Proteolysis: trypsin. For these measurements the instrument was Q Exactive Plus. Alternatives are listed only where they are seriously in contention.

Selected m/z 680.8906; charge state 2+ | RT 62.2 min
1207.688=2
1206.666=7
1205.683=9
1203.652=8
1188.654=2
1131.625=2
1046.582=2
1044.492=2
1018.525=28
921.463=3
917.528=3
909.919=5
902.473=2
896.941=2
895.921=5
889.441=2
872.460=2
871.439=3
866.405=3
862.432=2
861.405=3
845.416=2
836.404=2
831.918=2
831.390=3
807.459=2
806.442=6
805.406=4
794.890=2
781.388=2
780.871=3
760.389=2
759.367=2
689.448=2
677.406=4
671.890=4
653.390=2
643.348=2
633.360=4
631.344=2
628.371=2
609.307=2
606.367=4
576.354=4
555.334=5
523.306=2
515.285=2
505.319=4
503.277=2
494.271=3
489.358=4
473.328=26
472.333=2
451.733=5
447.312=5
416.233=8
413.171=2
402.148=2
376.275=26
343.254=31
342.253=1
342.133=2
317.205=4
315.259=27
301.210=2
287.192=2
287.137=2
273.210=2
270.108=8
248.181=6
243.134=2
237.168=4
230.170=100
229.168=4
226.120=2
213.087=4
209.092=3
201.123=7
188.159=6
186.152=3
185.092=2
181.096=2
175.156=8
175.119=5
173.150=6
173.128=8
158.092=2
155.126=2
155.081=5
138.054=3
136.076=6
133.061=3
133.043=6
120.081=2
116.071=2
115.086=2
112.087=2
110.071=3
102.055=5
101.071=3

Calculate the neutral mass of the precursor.
By the relation M = (m/z − 1.00728) × 2, M is 1359.767 Da.

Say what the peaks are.
tag ion = 230.170 | b1 = 343.254 | y7 = 1018.525 | a1 = 315.259 | y1 = 376.275 | y5 = 806.442 | Imm-E = 102.055 | b3 = 555.334 | p-H2O++ = 671.890 | y4 = 677.406 | y2 = 505.319 | y3 = 606.367 | y6 = 921.463

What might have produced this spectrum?
  [+229.1629]-IPDEATEK[+229.1629] [secure]